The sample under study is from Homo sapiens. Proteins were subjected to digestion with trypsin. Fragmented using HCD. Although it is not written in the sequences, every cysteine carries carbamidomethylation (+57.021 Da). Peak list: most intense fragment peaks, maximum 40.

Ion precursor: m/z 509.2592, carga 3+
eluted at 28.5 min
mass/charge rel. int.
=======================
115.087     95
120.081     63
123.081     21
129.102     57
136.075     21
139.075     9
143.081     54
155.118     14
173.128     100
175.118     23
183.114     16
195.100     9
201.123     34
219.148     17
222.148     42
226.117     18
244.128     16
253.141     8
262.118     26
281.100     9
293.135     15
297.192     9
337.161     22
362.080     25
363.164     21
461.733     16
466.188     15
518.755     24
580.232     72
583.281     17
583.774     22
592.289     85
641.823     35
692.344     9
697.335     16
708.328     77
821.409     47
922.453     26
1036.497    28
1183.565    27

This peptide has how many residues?
13 amino acid residues.

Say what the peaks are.
173.128	internal TV-CO
115.087	a2
592.289	y9++
708.328	y5
580.232	y4
120.081	imm(F)
143.081	b2
821.409	y6
641.823	y10++
201.123	internal TV
1036.497	y8
1183.565	y9
262.118	internal FN
922.453	y7
518.755	y8++
175.118	y1
583.774	y9-NH3++
363.164	internal FNT
226.117	b3-H2O
583.281	y9-H2O++
244.128	b3
461.733	y7++
183.114	internal TV-H2O
466.188	y3
692.344	y11++

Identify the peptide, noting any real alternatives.
AATVFNTLKNMCR
Match confidence: near certain, 99%

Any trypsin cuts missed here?
The chain stayed uncut after K9, which makes 1.

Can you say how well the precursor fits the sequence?
Error in ppm: +1.1 (calculated m/z 509.2586).

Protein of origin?
Sperm equatorial segment protein 1 (SPESP1, Q6UW49), residues 327 to 339.

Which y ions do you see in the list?
y1, y3, y4, y5, y6, y7, y8, y9, y10 and y11.